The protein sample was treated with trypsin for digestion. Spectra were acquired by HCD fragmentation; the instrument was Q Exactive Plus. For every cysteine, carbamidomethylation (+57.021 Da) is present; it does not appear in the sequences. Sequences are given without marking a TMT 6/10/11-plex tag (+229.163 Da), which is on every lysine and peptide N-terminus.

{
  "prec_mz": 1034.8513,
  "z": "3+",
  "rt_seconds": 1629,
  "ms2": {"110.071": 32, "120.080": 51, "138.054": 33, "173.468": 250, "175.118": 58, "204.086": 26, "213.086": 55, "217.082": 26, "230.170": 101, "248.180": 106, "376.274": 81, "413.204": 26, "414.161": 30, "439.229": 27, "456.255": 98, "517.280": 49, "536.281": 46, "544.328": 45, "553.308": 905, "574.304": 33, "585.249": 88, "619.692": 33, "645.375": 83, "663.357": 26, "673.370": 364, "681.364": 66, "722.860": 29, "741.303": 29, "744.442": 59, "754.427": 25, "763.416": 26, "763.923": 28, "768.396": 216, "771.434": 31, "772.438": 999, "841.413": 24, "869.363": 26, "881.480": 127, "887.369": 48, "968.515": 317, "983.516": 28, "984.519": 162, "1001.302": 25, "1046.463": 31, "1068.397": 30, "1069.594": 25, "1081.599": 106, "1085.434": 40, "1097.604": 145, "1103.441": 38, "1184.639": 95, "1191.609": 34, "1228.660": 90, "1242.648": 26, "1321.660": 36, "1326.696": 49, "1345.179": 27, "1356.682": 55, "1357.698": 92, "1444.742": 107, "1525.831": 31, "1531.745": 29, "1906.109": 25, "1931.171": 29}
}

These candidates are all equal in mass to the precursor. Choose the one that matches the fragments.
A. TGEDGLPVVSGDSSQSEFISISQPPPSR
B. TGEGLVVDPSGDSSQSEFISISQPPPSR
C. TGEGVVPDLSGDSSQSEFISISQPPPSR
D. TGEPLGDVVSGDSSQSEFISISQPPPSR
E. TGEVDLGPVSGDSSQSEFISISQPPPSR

TGEGVVPDLSGDSSQSEFISISQPPPSR (C).

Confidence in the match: 0.99
Assignments:
  175.118 y_1
  456.255 y_4
  553.308 y_5
  681.364 y_6
  768.396 y_7
  881.480 y_8
  968.515 y_9
  1081.599 y_10
  1228.660 y_11
  1357.698 y_12
  1444.742 y_13
  517.280 b_3
  574.304 b_4
  673.370 b_5
  772.438 b_6
  984.519 b_8
  1097.604 b_9
  1184.639 b_10
  1356.682 b_12
  439.229 y_4-17
  536.281 y_5-17
  663.357 y_6-18
  754.427 b_6-18
  645.375 a_5
  744.442 a_6
  213.086 internal PD
  217.082 internal SE
  413.204 internal PDLS
  585.249 internal PDLSGD
  120.080 imm(F)
  230.170 cleaved tag